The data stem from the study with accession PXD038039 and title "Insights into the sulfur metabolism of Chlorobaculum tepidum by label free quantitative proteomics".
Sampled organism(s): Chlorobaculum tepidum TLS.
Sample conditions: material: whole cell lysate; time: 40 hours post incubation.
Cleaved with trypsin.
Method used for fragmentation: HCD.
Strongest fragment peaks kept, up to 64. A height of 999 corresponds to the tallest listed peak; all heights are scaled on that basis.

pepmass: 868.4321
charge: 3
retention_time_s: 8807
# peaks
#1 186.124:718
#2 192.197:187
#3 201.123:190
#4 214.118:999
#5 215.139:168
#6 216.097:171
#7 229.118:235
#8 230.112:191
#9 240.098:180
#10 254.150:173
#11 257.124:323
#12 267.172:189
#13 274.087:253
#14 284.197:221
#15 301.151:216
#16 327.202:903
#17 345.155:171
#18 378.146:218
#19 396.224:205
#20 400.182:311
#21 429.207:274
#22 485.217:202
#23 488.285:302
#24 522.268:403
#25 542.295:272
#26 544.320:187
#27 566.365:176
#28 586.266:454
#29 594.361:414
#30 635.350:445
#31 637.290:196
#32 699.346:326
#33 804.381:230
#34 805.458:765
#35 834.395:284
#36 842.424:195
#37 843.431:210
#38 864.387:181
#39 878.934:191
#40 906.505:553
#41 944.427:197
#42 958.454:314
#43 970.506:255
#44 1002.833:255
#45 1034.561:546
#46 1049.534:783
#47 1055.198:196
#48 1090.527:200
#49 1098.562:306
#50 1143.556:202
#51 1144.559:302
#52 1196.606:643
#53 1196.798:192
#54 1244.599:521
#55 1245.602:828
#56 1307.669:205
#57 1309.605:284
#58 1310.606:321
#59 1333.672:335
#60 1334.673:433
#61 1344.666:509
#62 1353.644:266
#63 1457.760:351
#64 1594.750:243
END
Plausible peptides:
* TAQQLYEGIDLGSEGATGLITYM[+15.9949]R | 90%
Theoretical neutral mass: 2602.2585 Da | Precursor error: +6.1 ppm | Intensity explained: 27% | From protein: DNA topoisomerase 1 (topA, Q8KGB3) | Protein positions: 288-311 | Observed mass: 2602.274 Da | Order not fixed by the main ion series: T1-Q3, Y6-E7, G8-E14, G15-A16, T17-L19, Y22-R24
Fragment annotation:
m/z 301.151: b_3
m/z 429.207: b_4
m/z 485.217: y_3
m/z 522.268: y_4-CH4SO
m/z 542.295: b_5
m/z 586.266: y_4
m/z 635.350: y_5-CH4SO
m/z 699.346: y_5
m/z 805.458: y_7-CH4SO
m/z 834.395: b_7
m/z 906.505: y_8-CH4SO
m/z 970.506: y_8
m/z 1034.561: y_10-CH4SO
m/z 1098.562: y_10
m/z 1143.556: y_21-NH3(2+)
m/z 1353.644: y_13-H2O